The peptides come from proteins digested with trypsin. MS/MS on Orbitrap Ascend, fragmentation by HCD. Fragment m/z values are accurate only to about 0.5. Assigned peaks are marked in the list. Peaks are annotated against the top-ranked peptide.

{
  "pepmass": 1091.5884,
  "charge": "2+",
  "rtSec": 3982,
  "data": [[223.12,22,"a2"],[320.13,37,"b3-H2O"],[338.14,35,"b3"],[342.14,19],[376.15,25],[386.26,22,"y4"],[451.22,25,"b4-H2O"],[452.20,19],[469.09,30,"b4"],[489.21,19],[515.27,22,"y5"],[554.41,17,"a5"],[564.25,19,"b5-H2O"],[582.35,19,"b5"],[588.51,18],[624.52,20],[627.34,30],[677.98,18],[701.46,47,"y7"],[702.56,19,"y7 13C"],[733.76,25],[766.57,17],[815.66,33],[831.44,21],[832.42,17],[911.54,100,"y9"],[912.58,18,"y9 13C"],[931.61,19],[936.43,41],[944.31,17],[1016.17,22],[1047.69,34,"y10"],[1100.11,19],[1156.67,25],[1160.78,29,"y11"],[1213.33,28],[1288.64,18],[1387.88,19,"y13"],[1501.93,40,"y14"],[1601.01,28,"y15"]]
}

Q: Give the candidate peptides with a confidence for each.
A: SYSMIVNNLLK[+8.0142]PISVEGSSK[+8.0142] - 0.99